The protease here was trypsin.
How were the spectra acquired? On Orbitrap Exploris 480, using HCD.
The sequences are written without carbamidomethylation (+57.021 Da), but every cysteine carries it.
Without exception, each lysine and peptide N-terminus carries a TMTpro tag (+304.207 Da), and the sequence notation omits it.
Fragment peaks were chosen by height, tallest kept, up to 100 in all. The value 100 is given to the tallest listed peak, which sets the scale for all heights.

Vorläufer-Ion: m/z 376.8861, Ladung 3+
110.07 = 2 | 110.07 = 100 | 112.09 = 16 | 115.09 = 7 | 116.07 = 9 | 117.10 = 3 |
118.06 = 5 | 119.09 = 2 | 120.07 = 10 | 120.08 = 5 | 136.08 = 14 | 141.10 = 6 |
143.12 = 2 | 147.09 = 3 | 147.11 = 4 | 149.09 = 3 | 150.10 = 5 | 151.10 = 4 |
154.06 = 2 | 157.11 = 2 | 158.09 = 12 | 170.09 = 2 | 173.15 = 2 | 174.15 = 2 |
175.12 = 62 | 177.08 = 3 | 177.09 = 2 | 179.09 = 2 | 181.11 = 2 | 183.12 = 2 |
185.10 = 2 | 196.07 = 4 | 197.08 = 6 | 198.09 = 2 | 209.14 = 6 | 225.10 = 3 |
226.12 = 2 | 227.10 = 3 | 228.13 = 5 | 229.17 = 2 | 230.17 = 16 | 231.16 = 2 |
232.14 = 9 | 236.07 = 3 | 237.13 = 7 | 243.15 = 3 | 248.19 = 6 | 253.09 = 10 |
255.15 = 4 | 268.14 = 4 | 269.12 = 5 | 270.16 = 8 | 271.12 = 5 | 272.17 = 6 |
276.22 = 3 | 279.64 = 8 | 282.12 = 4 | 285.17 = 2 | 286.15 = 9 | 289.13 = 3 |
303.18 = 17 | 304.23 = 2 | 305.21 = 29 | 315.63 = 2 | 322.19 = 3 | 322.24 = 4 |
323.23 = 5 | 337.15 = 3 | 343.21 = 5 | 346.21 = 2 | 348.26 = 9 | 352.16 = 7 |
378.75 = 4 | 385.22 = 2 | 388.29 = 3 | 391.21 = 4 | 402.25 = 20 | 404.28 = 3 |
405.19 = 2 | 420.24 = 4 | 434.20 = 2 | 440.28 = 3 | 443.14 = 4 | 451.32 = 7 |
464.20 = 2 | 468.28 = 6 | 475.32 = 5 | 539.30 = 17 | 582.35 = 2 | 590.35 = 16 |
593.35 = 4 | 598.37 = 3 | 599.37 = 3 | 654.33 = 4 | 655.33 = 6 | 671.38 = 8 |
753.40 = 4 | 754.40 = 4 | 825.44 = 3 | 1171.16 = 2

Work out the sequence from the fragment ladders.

In neutral form, the 3+ precursor at m/z 376.8861 has a mass of 1127.636 Da.

Starting from water plus a proton (19.018), the y series reads from the C-terminus:
y1 175.12: +156.10 = R
y2 303.18: +128.06 = Q
y3 402.25: +99.07 = V
y4 539.30: +137.05 = H
y5 654.33: +115.03 = D
y6 753.40: +99.07 = V
From the final y ion to the whole peptide (MH+): 375.24 = A with the terminal +304.21

b ions in order from the N-terminus, measured from a proton (1.007):
b2 475.32: +474.31 = a gap consistent with A + V, or G + L/I, after taking off the terminal +304.21
b3 590.35: +115.03 = D

Matched to AVDHVQR, 1127.637 Da calc.

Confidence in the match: firm
Assigned peaks: 110.07: immonium H, 175.12: y1, 305.21: tag ion, 402.25: y3, 539.30: y4, 303.18: y2, 112.09: immonium R-NH3, 590.35: b3, 158.09: y1-NH3, 253.09: internal DH, 286.15: y2-NH3, 348.26: a1, 270.16: y4++, 237.13: internal HV, 352.16: internal VDH, 209.14: internal HV-CO, 475.32: b2, 228.13: internal VQ, 654.33: y5, 753.40: y6, 225.10: internal DH-CO, 285.17: y2-H2O, 157.11: y1-H2O, 385.22: y3-NH3